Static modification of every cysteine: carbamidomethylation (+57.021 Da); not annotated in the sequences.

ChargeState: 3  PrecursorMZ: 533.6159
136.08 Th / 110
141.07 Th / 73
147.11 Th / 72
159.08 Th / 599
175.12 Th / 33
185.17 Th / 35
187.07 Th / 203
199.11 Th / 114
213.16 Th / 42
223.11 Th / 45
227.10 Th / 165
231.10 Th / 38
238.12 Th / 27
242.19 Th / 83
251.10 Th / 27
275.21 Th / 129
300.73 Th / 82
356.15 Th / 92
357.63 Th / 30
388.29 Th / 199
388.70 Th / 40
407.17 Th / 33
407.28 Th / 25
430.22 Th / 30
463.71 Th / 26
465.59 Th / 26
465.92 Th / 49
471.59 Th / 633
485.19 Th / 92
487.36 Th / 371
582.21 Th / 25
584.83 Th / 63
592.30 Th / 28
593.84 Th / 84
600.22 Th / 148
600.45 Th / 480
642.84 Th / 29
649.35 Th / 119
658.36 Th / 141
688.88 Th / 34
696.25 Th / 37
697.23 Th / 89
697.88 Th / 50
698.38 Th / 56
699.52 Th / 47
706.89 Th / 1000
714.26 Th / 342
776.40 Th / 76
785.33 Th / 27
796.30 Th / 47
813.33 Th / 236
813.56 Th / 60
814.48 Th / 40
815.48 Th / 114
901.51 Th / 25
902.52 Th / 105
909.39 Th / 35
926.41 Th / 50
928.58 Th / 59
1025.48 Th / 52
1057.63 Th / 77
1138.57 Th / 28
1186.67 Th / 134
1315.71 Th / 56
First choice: DAPEEEDNVLVLKK
Assignment confidence: firm, 99%
Mods: none
Formula: C69H115N17O26
Monoisotopic mass: 1597.8199 Da
Precursor error: +3.7 ppm
Share of listed intensity explained: 78%
Measured neutral mass: 1597.826 Da
Termini: one end was not made by the enzyme
Order not fixed by the main ion series: D1-A2
Fragment annotation: 147.11 y1, 275.21 y2, 388.29 y3, 487.36 y4, 600.45 y5, 300.73 y5^2, 699.52 y6, 813.56 y7, 407.28 y7^2, 928.58 y8, 1057.63 y9, 1186.67 y10, 593.84 y10^2, 1315.71 y11, 658.36 y11^2, 706.89 y12^2, 471.59 y12^3, 187.07 b2, 584.83 y10-18^2, 649.35 y11-18^2, 697.88 y12-18^2, 698.38 y12-17^2, 159.08 a2, 185.17 int. VL-28, 199.11 int. PE-28, 213.16 int. VL, 227.10 int. PE, 242.19 int. LK, 356.15 int. PEE, 485.19 int. PEEE, 600.22 int. PEEED, 714.26 int. PEEEDN

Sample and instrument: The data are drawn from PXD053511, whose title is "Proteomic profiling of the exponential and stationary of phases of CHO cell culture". The analysed material came from Cricetulus griseus. Recorded for this sample: strain: CHO-K1GS (non-antibody producing); material: cell pellet; medium: CD FortiCHO with 4 mM L-glutamine; treatment: cycloheximide before harvest; dose: 100 µg/ml for 5 min; time: 96 h (exponential phase). The protein sample was treated with trypsin for digestion. These are HCD spectra acquired on Orbitrap Eclipse.